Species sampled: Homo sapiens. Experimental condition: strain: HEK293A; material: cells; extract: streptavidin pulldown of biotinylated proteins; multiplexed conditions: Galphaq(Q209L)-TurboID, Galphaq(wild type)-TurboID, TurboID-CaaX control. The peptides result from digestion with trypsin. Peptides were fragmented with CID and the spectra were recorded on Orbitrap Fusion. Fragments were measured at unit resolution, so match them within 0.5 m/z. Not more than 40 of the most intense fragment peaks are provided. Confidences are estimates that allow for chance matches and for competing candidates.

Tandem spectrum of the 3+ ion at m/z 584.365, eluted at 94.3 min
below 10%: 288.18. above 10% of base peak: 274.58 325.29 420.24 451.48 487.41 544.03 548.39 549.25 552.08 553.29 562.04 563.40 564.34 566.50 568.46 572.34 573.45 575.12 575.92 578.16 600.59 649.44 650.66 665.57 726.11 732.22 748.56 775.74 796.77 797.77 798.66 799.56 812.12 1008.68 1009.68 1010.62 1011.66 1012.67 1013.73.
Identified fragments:
y_1 +K(tmtpro)	451.48
y_3 +TL	665.57
b_4^2	544.03
Suggested sequence: (tmtpro)-M(ox)TTK(tmtpro)TLK(tmtpro) - 80%; else (tmtpro)-FPVLVIEPTK(tmtpro) - 15%
More than one peptide fits the precursor and some of the fragments.
Neutral mass: 1750.073 Da